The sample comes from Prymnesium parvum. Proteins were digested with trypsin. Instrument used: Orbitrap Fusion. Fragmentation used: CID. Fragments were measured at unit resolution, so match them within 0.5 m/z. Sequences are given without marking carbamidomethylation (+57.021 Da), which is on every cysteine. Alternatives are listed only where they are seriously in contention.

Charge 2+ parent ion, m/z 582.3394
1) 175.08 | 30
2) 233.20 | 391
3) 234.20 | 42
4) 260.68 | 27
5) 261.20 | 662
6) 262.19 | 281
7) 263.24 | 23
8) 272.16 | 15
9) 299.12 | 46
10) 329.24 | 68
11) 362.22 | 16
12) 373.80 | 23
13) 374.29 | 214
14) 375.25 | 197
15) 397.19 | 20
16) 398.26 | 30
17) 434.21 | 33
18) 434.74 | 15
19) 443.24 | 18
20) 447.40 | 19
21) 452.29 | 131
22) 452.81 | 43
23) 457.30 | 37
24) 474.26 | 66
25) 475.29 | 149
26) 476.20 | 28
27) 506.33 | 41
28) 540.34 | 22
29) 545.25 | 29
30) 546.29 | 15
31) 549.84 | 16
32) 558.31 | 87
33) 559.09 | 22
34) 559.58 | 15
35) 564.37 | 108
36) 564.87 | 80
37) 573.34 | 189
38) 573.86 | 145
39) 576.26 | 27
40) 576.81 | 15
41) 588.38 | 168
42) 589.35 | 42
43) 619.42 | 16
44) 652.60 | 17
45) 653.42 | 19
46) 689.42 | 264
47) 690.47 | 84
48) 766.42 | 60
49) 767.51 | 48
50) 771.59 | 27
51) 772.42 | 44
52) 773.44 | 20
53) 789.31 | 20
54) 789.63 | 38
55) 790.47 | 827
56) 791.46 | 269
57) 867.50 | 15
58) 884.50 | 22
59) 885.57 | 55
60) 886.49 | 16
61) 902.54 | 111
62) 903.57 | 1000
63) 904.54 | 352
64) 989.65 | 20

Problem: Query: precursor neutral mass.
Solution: Mass (neutral) 1162.664 Da, computed as (m/z − 1.00728) × 2.

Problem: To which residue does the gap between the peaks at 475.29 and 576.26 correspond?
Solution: Subtraction gives 100.97, which matches the residue mass of threonine (T) (101.05).

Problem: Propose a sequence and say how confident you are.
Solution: FLITTNVLSR (prob. 99%)

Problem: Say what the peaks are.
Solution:
y1+	175.08
a2+	233.20
b2+	261.20
y2+	262.19
b3+	374.29
y3+	375.25
y8++	452.29
y4+	474.26
b4+	475.29
b4+ isotope	476.20
b5-H2O+	558.31
p-H2O++	573.34
b5+	576.26
y5+	588.38
y5+ isotope	589.35
y6+	689.42
b7-H2O+	771.59
y7+	790.47
y7+ isotope	791.46
b8-H2O+	884.50
b8+	902.54
y8+	903.57
y8+ isotope	904.54

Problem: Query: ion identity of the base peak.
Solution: m/z 903.57 represents y8+, namely the last 8 residues (ITTNVLSR), charge 1+.